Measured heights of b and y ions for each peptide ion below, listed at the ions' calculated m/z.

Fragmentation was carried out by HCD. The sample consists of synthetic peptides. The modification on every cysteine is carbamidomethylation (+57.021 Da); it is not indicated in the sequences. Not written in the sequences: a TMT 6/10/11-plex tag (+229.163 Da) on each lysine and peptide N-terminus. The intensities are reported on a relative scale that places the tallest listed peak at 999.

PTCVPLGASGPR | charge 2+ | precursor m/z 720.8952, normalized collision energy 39
175.1190 490 y1
272.1717 190 y2
329.1932 170 y3
416.2252 170 y4
428.2707 250 b2
544.2838 230 y6
588.3013 919 b3
657.3679 80 y7
687.3697 999 b4
754.4206 909 y8
853.4890 250 y9
897.5065 110 b6
954.5280 180 b7
1013.5197 150 y10
1025.5651 130 b8
1112.5972 80 b9
1114.5674 150 y11

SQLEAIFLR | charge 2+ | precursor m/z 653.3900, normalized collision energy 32
175.1190 969 y1
288.2030 80 y2
317.2022 280 b1
435.2714 110 y3
445.2608 290 b2
548.3555 60 y4
558.3448 200 b3
619.3926 519 y5
687.3875 679 b4
748.4352 200 y6
758.4246 969 b5
861.5193 230 y7
871.5087 999 b6
989.5778 250 y8
1018.5771 659 b7
1131.6611 330 b8

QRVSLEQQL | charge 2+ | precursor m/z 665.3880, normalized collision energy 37
132.1019 120 y1
260.1605 130 y2
350.7188 110 b4^2
358.2288 80 b1
388.2191 30 y3
407.2608 110 b5^2
471.7821 989 b6^2
514.3299 90 b2
535.8114 999 b7^2
599.8407 849 b8^2
613.3983 30 b3
700.4304 70 b4
813.5144 90 b5
942.5570 519 b6
972.5472 40 y8
1070.6156 320 b7
1198.6742 40 b8

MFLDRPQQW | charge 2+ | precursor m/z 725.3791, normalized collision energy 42
205.0972 140 y1
333.1557 110 y2
361.2107 669 b1
446.7492 130 b5^2
495.2756 30 b6^2
508.2791 859 b2
558.2671 260 y4
559.3049 90 b7^2
621.3632 500 b3
714.3682 649 y5
736.3901 999 b4
829.3951 90 y6
892.4912 30 b5
942.4792 130 y7
989.5440 40 b6
1089.5476 330 y8

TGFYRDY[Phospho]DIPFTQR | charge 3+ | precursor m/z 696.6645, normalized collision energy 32
175.1190 290 y1
303.1775 40 y2
324.6768 90 y5^2
331.2179 30 b1
404.2252 80 y3
427.7397 150 b5^2
485.2532 180 b6^2
535.3077 90 b3
551.2936 30 y4
606.7681 40 b7^2
648.3464 509 y5
664.2815 999 b8^2
698.3711 50 b4
720.8235 490 b9^2
761.4304 420 y6
769.3499 60 b10^2
842.8842 110 b11^2
879.3878 90 y13^2
893.4080 30 b12^2
957.4373 70 b13^2
1119.4871 30 y8
1234.5140 40 y9
1440.6398 30 b9

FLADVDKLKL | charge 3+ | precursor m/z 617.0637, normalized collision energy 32
377.2386 140 b1
480.3545 999 y4^2
489.3598 70 y2
490.3227 80 b2
537.8680 40 y5^2
561.3598 220 b3
587.4022 769 y6^2
602.4438 70 y3
624.3737 100 b7^2
644.9156 70 y7^2
676.3867 400 b4
680.4342 170 y8^2
680.9156 130 b8^2
736.9763 210 y9^2
775.4551 20 b5
890.4821 270 b6

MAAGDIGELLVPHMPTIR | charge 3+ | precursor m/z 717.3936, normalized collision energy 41
175.1190 130 y1
288.2030 30 y2
361.2107 100 b1
377.7051 90 y6^2
432.2478 120 b2
486.3035 350 y4
503.2849 110 b3
560.3064 80 b4
617.3439 290 y5
675.3333 999 b5
754.4028 120 y6
788.4174 270 b6
845.4388 370 b7
851.4556 909 y7
950.5240 140 y8
974.4814 919 b8
1063.6082 70 y9
1087.5656 230 b9
1176.6921 30 y10
1200.6495 60 b10
1362.7562 10 y12

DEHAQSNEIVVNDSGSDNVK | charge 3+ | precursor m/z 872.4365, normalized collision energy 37
306.1530 60 b3^2
341.6715 40 b4^2
345.1971 40 b1
376.2757 210 y1
405.7008 190 b5^2
449.2168 70 b6^2
474.2397 40 b2
475.3441 70 y2
506.2383 180 b7^2
570.7596 999 b8^2
589.3871 150 y3
611.2986 110 b3
627.3016 220 b9^2
676.8358 40 b10^2
682.3358 120 b4
704.4140 50 y4
791.4460 40 y5
810.3943 70 b5
848.4675 70 y6
897.4264 30 b6
935.4995 90 y7
1011.4693 20 b7
1050.5265 50 y8
1140.5118 50 b8
1164.5695 80 y9
1253.5959 20 b9
1263.6378 40 y10
1352.6644 10 b10
1362.7063 20 y11

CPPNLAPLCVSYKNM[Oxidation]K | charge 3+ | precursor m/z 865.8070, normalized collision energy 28
376.2757 80 y1
390.2009 999 b1
487.2536 50 b2
497.8096 20 y4^2
523.3112 20 y2
579.3413 30 y5^2
622.8573 70 y6^2
637.3541 60 y3
672.3915 30 y7^2
698.3493 80 b4
752.4068 30 y8^2
811.4333 80 b5
857.4752 400 y10^2
882.4705 320 b6
892.9938 100 y11^2
949.5358 20 y12^2
980.0334 80 b13^2
1037.0549 30 b14^2
1055.0836 50 y14^2
1103.6101 529 y15^2
1110.5726 20 b15^2
1244.7073 40 y6
1713.9432 20 y10

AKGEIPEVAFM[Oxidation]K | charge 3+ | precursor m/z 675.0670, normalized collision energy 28
262.1592 20 y2^2
301.2073 20 b1
329.7362 20 b2^2
335.6934 100 y3^2
371.2120 50 y4^2
376.2757 140 y1
420.7462 50 y5^2
422.7683 559 b4^2
479.3103 999 b5^2
523.3112 150 y2
527.8367 90 b6^2
533.7939 260 y7^2
590.3359 20 y8^2
592.3580 619 b7^2
641.8922 639 b8^2
670.3796 260 y3
677.4108 759 b9^2
741.4167 180 y4
750.9449 120 b10^2
824.4626 30 b11^2
840.4851 50 y5
844.5293 60 b4
957.6133 130 b5
969.5276 20 y6
1066.5804 120 y7
1179.6646 10 y8
1183.7087 20 b7
1282.7771 10 b8
1353.8142 10 b9

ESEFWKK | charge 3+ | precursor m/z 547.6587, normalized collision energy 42
359.2128 699 b1
367.2704 110 y2^2
376.2757 999 y1
446.2448 270 b2
460.3101 140 y3^2
533.8443 230 y4^2
575.2874 709 b3
598.3656 80 y5^2
633.3502 110 b6^2
641.8817 310 y6^2
722.3558 529 b4
733.5336 90 y2
908.4351 160 b5
919.6129 60 y3
1066.6814 10 y4

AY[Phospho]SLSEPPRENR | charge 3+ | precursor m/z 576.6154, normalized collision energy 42
175.1190 170 y1
287.6564 20 y4^2
289.1619 230 y2
301.2073 110 b1
336.1828 80 y5^2
384.7092 999 y6^2
418.2045 60 y3
449.2305 20 y7^2
492.7465 40 y8^2
544.2370 60 b2
549.2885 30 y9^2
592.8046 30 y10^2
631.2690 190 b3
671.3583 30 y5
714.3194 10 y11^2
720.3421 10 b10^2
744.3531 90 b4
768.4111 70 y6
777.3636 30 b11^2
831.3851 40 b5
960.4277 60 b6

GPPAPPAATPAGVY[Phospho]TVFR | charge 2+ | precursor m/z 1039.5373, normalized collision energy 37
175.1190 200 y1
287.1917 569 b1
322.1874 110 y2
384.2444 320 b2
421.2558 40 y3
481.2972 70 b3
522.3035 40 y4
552.3343 999 b4
649.3871 40 b5
763.8738 250 y14^2
765.3331 20 y5
817.4769 80 b7
864.4016 20 y6
888.5141 120 b8
896.4451 180 y17^2
921.4230 140 y7
989.5618 180 b9
992.4601 50 y8
1089.5128 360 y9
1157.6516 20 b11
1190.5605 80 y10
1214.6731 20 b12
1261.5977 70 y11
1332.6348 150 y12
1429.6875 170 y13
1526.7404 170 y14
1694.8302 50 y16
1791.8829 20 y17
1903.9557 20 b17